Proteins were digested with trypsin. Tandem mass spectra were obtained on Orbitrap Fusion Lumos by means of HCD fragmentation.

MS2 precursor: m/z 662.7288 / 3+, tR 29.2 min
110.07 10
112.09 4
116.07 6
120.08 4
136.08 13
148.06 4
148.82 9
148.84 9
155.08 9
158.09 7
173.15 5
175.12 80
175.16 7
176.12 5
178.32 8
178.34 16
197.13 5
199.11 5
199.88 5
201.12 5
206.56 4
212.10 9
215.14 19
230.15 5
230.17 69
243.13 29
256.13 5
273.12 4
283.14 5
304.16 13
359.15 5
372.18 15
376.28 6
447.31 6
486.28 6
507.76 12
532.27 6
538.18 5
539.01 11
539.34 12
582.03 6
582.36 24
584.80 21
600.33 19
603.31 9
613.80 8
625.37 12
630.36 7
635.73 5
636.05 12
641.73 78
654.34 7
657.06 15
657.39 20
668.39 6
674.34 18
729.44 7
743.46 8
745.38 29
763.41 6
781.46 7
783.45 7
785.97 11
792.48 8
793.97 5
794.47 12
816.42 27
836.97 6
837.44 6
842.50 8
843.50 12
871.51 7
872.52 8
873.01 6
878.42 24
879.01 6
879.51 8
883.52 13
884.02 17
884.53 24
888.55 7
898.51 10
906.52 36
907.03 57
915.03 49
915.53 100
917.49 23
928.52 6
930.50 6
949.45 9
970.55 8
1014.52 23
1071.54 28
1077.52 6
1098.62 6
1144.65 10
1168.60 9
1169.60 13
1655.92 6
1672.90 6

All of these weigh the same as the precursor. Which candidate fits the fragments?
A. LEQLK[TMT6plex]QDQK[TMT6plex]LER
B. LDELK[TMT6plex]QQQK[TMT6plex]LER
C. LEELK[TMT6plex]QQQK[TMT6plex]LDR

Answer C: LEELK[TMT6plex]QQQK[TMT6plex]LDR.

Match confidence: 95%
Fragment assignments: Imm-R-NH3 (112.09), y1-NH3 (158.09), y1 (175.12), a2 (215.14), cleaved tag (230.17), b2 (243.13), y2-NH3 (273.12), b3 (372.18), y9^3 (539.01), y9^3 M+1 (539.34), precursor-NH3^3 (657.06), precursor-NH3^3 M+1 (657.39), y4-NH3 (743.46), b9^2 (792.48), b5 (842.50), y5-NH3 (871.51), y10^2 (872.52), y5 (888.55), b11^2 (906.52), b11^2 M+1 (907.03), y11-NH3^2 (928.52), b7 (1098.62), y7 (1144.65)